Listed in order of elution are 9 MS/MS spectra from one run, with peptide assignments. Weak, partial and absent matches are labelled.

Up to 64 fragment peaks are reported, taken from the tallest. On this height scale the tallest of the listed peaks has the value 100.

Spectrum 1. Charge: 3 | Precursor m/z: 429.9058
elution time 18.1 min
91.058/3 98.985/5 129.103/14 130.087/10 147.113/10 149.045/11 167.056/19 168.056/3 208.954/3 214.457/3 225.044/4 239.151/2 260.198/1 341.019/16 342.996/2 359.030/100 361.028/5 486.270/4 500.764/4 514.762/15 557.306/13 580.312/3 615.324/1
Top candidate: unknown
Measured neutral mass: 1286.696 Da

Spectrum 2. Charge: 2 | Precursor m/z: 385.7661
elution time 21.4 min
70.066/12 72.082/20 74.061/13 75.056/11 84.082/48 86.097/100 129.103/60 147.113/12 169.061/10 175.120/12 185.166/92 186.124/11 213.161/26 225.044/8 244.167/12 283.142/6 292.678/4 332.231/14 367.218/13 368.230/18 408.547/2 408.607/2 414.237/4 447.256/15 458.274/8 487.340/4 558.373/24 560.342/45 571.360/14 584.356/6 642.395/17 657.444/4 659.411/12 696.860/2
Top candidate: IVAIAKR
Posterior probability: 55%
Measured neutral mass: 769.518 Da
Explained peaks: 86.097 -> Imm-L/I | 185.166 -> a2 | 84.082 -> Imm-K-17 | 213.161 -> b2 | 558.373 -> y5 | 72.082 -> Imm-V | 175.120 -> y1 | 657.444 -> y6 | 487.340 -> y4

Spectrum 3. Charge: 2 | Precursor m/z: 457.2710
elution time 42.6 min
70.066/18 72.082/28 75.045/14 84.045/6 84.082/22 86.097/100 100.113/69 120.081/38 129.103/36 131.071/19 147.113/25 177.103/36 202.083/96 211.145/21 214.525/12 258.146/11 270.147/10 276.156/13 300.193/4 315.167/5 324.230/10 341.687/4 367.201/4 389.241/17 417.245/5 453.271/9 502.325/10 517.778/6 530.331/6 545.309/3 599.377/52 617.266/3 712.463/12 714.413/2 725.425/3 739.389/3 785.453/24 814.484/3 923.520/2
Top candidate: KAPIDEIK
Posterior probability: 45%
Runners-up: KAPIDIEK - 10%
Measured neutral mass: 912.527 Da
Explained peaks, assuming the first: 86.097 -> Imm-L/I | 129.103 -> y1-18 | 147.113 -> y1 | 785.453 -> y7 | 84.082 -> Imm-K-17 | 70.066 -> Imm-P | 389.241 -> y3 | 84.045 -> Imm-E-18 | 714.413 -> y6

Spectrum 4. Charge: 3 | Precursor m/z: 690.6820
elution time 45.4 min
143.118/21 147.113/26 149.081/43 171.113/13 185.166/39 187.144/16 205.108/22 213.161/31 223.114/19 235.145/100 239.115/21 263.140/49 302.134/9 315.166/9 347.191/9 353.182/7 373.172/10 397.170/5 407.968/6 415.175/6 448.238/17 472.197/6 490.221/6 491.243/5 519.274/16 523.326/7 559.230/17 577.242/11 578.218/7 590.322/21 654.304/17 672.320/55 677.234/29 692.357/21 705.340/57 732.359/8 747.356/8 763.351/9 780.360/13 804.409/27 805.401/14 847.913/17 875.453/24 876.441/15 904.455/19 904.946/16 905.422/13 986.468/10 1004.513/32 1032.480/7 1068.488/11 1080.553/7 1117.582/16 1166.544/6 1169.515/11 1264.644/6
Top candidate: VYISNDNFITNHETFKK
Posterior probability: 95%
Chemical formula: C94H140N24O29
Share of listed intensity explained: 25%
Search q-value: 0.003
Organism: Plasmodium falciparum
Measured neutral mass: 2069.024 Da
Explained peaks: 235.145 -> a2 | 263.140 -> b2 | 1004.513 -> y8 | 147.113 -> y1 | 904.455 -> y15^2 | 847.913 -> y14^2 | 315.166 -> ISN internal | 523.326 -> y4

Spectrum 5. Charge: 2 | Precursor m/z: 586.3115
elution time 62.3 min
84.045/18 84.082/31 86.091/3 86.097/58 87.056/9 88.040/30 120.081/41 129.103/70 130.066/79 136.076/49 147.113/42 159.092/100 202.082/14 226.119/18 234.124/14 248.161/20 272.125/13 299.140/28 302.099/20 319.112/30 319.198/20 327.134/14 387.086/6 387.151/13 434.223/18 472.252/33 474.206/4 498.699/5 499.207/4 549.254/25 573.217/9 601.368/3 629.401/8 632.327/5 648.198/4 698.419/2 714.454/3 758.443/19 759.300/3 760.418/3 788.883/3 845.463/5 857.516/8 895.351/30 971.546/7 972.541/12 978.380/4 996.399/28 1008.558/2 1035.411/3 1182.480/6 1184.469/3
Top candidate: YYFLIPNNK
Posterior probability: 55%
Measured neutral mass: 1170.608 Da
Explained peaks: 129.103 -> y1-18 | 86.097 -> Imm-L/I | 136.076 -> Imm-Y | 147.113 -> y1 | 120.081 -> Imm-F | 472.252 -> y4 | 84.082 -> Imm-K-17 | 299.140 -> a2 | 327.134 -> b2 | 87.056 -> Imm-N | 474.206 -> b3 | 1008.558 -> y8 | 698.419 -> y6

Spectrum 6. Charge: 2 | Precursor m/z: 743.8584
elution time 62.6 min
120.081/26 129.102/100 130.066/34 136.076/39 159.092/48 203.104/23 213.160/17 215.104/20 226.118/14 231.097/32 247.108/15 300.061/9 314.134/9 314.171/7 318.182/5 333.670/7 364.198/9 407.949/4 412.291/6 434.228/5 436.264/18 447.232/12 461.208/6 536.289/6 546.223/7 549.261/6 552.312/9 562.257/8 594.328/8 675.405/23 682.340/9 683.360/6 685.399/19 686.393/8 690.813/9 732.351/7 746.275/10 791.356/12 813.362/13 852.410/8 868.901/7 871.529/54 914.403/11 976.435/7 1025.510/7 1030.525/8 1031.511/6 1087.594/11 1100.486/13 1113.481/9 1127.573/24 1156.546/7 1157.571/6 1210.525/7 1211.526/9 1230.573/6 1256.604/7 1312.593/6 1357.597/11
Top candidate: TEEPSDYLYLTR
Posterior probability: 80%
Measured neutral mass: 1485.702 Da
Explained peaks: 136.076 -> Imm-Y | 231.097 -> b2 | 1127.573 -> y9 | 203.104 -> a2 | 552.312 -> y4 | 1030.525 -> y8 | 1256.604 -> y10 | 1312.593 -> b11

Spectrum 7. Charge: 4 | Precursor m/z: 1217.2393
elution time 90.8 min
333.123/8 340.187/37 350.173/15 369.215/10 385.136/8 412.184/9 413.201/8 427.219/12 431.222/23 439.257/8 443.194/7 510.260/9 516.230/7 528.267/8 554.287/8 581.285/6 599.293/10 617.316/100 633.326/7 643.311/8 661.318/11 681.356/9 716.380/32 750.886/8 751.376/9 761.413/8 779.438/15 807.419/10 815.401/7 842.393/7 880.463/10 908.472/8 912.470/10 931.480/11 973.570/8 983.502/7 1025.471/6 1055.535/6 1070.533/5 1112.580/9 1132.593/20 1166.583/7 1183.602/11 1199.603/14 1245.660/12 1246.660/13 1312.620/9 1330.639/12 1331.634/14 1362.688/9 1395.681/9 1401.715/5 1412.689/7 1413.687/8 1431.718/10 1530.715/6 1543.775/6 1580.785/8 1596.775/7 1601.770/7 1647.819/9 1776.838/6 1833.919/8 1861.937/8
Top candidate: not identified
Measured neutral mass: 4864.928 Da

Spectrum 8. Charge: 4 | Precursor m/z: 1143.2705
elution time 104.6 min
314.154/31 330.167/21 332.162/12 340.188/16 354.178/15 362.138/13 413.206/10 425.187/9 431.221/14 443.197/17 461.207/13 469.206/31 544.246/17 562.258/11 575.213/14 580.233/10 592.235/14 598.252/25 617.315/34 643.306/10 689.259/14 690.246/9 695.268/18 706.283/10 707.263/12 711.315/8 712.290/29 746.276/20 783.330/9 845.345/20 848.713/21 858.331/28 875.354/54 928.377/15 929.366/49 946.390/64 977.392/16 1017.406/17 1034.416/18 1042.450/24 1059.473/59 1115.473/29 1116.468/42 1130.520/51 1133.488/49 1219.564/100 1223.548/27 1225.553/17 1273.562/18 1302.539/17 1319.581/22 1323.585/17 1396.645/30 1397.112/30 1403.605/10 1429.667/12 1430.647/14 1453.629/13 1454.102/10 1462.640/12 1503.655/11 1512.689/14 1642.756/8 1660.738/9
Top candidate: no reliable match
Measured neutral mass: 4569.053 Da

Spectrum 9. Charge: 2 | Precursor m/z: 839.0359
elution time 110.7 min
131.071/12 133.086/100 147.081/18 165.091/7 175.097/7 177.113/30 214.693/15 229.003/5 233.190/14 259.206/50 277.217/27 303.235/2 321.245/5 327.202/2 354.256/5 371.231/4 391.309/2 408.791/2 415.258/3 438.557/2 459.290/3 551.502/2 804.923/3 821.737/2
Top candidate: unknown
Measured neutral mass: 1676.057 Da

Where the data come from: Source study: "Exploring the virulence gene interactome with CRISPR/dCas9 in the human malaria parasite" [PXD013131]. Sampled organism(s): Plasmodium falciparum 3D7. The study identifies proteins associated with var virulence gene regulatory elements in Plasmodium falciparum by targeting a tagged, catalytically inactive Cas9 to var promoters or introns, cross-linking, and immunoprecipitating chromatin for label-free proteomics. A non-targeted dCas9 strain served as background control, with replicate immunoprecipitations per strain. The sample: strain: 3D7. Protease used: trypsin. Peptides were fragmented with HCD and the spectra were recorded on Q Exactive HF-X.